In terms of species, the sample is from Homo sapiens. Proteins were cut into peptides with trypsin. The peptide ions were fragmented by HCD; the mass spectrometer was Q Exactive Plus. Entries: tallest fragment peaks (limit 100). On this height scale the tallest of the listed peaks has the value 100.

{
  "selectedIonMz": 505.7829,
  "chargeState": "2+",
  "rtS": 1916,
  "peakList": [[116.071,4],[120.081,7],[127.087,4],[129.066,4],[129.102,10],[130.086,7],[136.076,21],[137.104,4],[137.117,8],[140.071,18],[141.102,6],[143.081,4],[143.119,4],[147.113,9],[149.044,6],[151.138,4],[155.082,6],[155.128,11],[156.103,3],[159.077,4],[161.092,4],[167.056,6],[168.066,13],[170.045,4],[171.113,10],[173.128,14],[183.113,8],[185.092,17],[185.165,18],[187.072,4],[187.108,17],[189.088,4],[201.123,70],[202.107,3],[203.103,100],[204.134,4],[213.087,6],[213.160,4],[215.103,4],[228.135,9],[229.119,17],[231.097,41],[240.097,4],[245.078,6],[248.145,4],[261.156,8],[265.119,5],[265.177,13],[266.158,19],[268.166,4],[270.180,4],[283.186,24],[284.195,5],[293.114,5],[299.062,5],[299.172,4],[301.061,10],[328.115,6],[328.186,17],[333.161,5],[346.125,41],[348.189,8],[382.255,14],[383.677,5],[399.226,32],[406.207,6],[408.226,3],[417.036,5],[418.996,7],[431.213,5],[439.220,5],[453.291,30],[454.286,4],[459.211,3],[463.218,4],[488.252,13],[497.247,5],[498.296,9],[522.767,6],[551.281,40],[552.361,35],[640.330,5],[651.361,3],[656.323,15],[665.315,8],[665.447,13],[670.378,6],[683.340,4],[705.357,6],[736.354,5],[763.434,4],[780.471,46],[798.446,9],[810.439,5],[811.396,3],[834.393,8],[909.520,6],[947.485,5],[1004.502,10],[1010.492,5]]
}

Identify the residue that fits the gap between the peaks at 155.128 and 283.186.
Between the peaks lies a gap of 128.058, matching glutamine (Q), for which the residue mass is 128.059.

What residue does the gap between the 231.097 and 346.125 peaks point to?
The separation is 115.028, consistent with aspartate (D) at residue mass 115.027.

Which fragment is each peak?
y1 +K(+8.01) at 155.128, y2 +Q at 283.186, y3 +V at 382.255, y4 +A at 453.291, y5 +V at 552.361, y6 +I at 665.447, y7 +D at 780.471, y8 +E at 909.520, b2 +TE at 231.097, b3 +D at 346.125, b4 +I at 459.211, y1-H2O at 137.117, y2-H2O at 265.177, y2-NH3 at 266.158, y5-NH3++ at 268.166, y7-NH3 at 763.434, b2-H2O at 213.087, b3-H2O at 328.115, a2 at 203.103, a4 at 431.213, int VAV at 270.180, int AVQ at 299.172, int DIV at 328.186, int DIVA at 399.226

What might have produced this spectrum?
1) TEDIVAVQK(+8.01) | 0.99

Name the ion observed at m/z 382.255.
It is y3 at m/z 382.255: the last 3 residues (VQK), charge 1+.

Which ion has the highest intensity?
The ion observed at m/z 203.103 is a2. It represents the first 2 residues (TE), charge 1+, minus CO.

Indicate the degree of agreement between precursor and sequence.
m/z calculated: 505.7840. Resulting error: -2.3 ppm.

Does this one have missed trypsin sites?
Zero missed sites.